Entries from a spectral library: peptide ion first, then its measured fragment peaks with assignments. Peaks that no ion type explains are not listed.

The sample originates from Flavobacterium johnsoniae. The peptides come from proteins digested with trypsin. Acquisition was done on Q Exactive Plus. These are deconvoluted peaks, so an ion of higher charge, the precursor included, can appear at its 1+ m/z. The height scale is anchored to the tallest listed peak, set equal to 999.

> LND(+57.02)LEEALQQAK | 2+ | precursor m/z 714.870
101.071	67	imm(Q)
129.102	121	y1-18
130.086	65	y1-17
147.112	140	y1
200.139	139	a2
211.108	108	b2-17
215.138	112	LE-28 internal
218.150	107	y2
228.134	388	b2
243.134	93	LE internal
257.123	45	QQ internal
287.098	311	ND(+57.02) internal
328.195	69	y3-18
329.183	47	y3-17
346.207	117	y3
383.156	175	b3-17
400.181	881	b3
456.255	76	y4-18
457.240	112	y4-17
474.266	212	y4
513.267	70	b4
587.351	228	y5
658.388	429	y6
787.424	528	y7
898.451	197	y8-18
916.470	999	y8
1029.555	489	y9
1201.605	390	y10
Conf.: 0.90